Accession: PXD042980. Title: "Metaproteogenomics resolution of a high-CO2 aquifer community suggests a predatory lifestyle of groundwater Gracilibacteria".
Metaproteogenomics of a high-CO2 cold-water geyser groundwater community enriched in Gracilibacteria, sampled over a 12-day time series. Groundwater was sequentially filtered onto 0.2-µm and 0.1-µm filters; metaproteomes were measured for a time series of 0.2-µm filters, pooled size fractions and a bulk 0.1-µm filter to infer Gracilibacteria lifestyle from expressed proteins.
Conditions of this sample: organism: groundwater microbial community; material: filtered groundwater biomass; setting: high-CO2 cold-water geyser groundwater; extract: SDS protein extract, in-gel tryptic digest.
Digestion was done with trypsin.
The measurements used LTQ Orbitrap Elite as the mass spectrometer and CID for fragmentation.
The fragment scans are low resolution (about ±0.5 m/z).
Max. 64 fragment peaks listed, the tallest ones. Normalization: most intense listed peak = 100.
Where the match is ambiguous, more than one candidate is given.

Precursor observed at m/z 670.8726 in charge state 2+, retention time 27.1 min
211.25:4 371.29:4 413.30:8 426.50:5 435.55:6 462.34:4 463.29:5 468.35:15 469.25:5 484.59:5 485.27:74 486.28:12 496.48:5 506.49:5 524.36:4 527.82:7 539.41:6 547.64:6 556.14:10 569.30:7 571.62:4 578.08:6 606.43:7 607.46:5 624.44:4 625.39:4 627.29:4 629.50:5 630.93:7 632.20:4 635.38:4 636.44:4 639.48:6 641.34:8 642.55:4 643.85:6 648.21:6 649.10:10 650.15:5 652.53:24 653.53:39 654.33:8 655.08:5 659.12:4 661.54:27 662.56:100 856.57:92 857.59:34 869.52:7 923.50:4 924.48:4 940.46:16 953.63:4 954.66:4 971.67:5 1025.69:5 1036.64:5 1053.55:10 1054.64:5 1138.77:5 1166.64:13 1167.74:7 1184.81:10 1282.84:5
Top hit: RVNDANQAAILR (confidence 99%)
Mods: none | Chemical formula: C55H97N21O18 | Cleavages seen: 8 of 11 | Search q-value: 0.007 | Residues whose order the peaks leave open: V2-N3, N6-A8
What each peak is: 468.35 is b4-17; 469.25 is b4-17 isotope; 485.27 is b4; 486.28 is b4 isotope; 539.41 is b5-17; 556.14 is b5; 661.54 is p-18(2+); 856.57 is y8; 857.59 is y8 isotope; 869.52 is b8; 923.50 is b9-17; 940.46 is b9; 971.67 is y9; 1053.55 is b10; 1054.64 is b10 isotope; 1166.64 is b11; 1167.74 is b11 isotope; 1184.81 is y11